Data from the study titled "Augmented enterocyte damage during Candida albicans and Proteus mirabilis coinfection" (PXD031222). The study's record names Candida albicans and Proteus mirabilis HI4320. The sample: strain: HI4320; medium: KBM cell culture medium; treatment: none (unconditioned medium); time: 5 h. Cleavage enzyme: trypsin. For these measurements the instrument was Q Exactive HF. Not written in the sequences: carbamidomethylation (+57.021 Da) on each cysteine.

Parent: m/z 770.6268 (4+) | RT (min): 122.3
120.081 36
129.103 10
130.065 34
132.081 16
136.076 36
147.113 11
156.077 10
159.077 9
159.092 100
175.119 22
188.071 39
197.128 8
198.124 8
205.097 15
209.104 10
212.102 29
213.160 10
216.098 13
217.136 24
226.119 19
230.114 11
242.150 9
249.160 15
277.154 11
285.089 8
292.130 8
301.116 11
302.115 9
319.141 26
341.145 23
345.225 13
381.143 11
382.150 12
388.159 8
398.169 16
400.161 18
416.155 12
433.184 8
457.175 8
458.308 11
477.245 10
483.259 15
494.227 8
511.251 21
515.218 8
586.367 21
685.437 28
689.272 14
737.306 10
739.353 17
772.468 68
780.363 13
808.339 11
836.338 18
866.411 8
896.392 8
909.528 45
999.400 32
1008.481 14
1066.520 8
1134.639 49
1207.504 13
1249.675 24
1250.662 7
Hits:
1. FDHGTMFYHAPNEGLIDPQHSVQIGIR, probability 99%
Formula: C138H203N39O40S
Error: +0.3 ppm
From protein: Agmatinase (speB, B4F1A3)
Residues: 163-189
Precursor neutral mass: 3078.478 Da
Order not fixed by the main ion series: F1-H3, G4-M6, H9-A10, P11-I16, P18-Q19, G25-I26
Identified fragments: imm F = 120.08, imm Y = 136.08, y1 = 175.12, NEG internal = 301.12, PNE internal = 341.15, y3 = 345.23, b3-H2O = 382.15, PNEG internal = 398.17, b3 = 400.16, y4 = 458.31, PNEGL internal = 511.25, y5 = 586.37, y6 = 685.44, b6 = 689.27, y7 = 772.47, a7 = 808.34, b7 = 836.34, y8 = 909.53, b8 = 999.40, y10 = 1134.64, b10 = 1207.50, y11 = 1249.68